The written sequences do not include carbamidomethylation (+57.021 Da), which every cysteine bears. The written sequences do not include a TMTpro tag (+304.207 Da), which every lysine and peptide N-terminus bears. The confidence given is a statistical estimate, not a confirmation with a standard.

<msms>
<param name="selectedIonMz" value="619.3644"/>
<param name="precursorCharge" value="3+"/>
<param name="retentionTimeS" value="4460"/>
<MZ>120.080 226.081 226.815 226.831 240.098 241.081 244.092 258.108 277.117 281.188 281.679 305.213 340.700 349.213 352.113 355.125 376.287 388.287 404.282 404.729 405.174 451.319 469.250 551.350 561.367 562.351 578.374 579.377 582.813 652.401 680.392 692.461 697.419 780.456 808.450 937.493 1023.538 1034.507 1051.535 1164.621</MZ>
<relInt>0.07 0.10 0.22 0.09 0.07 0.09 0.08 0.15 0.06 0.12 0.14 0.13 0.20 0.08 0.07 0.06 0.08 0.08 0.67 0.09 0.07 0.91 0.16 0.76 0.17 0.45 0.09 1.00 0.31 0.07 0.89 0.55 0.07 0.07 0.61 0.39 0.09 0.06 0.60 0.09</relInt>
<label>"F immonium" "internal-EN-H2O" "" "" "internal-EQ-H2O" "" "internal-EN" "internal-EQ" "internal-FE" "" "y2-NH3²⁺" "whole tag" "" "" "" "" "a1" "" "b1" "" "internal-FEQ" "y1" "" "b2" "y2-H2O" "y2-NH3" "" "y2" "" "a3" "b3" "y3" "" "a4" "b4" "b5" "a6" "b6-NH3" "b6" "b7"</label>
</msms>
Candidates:
1. VFEQENLLQK, probability 99%
PTMs: only the fixed ones | Formula: C72[13C]14H140N16[15N]4O24 | Calculated monoisotopic mass: 1855.0700 Da | Error: +0.7 ppm | Intensity explained: 83% | Bonds covered: 9 of 9 | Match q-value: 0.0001

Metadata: The peptides come from proteins digested with trypsin. Data were collected on Orbitrap Fusion Lumos.